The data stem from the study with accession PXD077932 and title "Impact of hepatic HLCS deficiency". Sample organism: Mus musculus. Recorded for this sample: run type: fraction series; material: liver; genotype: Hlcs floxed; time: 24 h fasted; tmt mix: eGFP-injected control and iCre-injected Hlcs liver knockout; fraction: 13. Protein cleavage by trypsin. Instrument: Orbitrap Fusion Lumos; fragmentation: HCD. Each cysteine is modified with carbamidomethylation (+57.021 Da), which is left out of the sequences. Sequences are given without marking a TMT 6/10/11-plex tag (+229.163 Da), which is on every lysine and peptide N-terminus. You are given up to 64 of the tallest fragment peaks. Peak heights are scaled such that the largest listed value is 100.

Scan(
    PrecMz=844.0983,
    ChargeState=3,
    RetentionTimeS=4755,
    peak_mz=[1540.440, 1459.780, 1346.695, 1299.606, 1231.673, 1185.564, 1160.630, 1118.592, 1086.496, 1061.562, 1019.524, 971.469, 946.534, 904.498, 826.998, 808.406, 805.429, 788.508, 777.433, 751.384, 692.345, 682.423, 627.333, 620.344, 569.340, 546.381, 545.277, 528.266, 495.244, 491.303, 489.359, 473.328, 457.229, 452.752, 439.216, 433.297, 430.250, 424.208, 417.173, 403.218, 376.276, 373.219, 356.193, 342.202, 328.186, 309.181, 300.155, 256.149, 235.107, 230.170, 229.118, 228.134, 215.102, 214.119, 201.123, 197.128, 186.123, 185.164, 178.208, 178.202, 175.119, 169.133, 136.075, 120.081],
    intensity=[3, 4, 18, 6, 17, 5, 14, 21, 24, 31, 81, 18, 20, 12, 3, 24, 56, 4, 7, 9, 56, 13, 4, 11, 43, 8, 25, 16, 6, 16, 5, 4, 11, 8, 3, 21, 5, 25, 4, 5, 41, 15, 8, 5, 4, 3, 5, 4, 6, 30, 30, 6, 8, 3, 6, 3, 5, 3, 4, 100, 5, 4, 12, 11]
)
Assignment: AEDFIVDVINVDYGMEDK
Assignment confidence: 99%
Mods: only the fixed ones | Formula: C107[13C]8H178N22[15N]2O37S | Calculated monoisotopic mass: 2529.2715 Da | Error: +0.6 ppm | Intensity explained: 52% | Bond coverage: 16 of 17 | Protein's organism: Mus musculus | Measured neutral mass: 2529.273 Da | Order not fixed by the main ion series: A1-E2
Fragment assignments:
- 120.081: imm. F
- 136.075: imm. Y
- 186.123: NV-CO internal
- 214.119: NV internal
- 215.102: VD internal
- 228.134: IN internal
- 230.170: whole tag
- 328.186: IVD internal
- 376.276: y1
- 430.250: b2
- 491.303: y2
- 545.277: b3
- 620.344: y3
- 692.345: b4
- 751.384: y4
- 777.433: a5
- 805.429: b5
- 808.406: y5
- 904.498: b6
- 971.469: y6
- 1019.524: b7
- 1086.496: y7
- 1118.592: b8
- 1185.564: y8
- 1231.673: b9
- 1299.606: y9